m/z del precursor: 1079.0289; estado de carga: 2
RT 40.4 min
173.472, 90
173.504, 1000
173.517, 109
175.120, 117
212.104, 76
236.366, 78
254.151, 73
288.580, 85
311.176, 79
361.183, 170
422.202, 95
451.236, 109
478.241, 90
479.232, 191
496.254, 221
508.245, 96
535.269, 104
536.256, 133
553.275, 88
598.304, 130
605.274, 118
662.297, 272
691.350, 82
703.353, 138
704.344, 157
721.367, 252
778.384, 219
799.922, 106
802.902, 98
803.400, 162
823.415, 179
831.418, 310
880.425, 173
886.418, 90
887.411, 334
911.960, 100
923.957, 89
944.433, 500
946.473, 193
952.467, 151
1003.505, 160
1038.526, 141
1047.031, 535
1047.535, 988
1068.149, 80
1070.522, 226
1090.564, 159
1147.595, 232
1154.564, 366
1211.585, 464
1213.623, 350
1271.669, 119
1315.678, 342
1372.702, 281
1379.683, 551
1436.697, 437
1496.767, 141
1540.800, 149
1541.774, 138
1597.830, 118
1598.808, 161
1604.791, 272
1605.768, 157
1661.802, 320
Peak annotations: 175.12 y1; 361.18 y3; 605.27 y5; 662.30 y6; 887.41 y8; 944.43 y9; 1154.56 y11; 1211.59 y12; 1379.68 y14; 1436.70 y15; 1604.79 y17; 802.90 y17++; 1661.80 y18; 831.42 y18++; 923.96 y20++; 952.47 y21++; 254.15 b3; 311.18 b4; 496.25 b6; 553.28 b7; 721.37 b9; 778.38 b10; 946.47 b12; 1003.51 b13; 1213.62 b15; 823.42 y8-CH4SO; 1090.56 y11-CH4SO; 1147.60 y12-CH4SO; 1315.68 y14-CH4SO; 1372.70 y15-CH4SO; 1540.80 y17-CH4SO; 886.42 y19-H2O++; 478.24 b6-H2O; 479.23 b6-NH3; 535.27 b7-H2O; 536.26 b7-NH3; 703.35 b9-H2O; 704.34 b9-NH3; 1047.03 p-CH4SO++; 1070.52 p-NH3++; 451.24 PAGPAG internal; 803.40 y17++ M+1; 1047.54 p-CH4SO++ M+1
Candidate sequences:
#1 GPVGGQGPAGPAGPLGPQGPM[Oxidation]GER, very strong
Molecular formula: C91H145N29O30S | Mass error: -0.0 ppm | Cleavages seen: 14 of 23 | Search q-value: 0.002 | Precursor neutral mass: 2156.043 Da | Order not shown by the fragments: G1-V3, G5-Q6, P8-A9, P11-A12, P14-L15, P17-Q18, P20-M21, G22-E23

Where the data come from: Species of origin: Mytilus edulis. The study examines a histidine-rich mussel foot protein (mefp-12) and its role in zinc-dependent assembly and curing of mussel adhesive plaques. Gel bands of mussel glue proteins were analysed by proteomics to identify proteins. The digestion used trypsin. MS used: Orbitrap Fusion.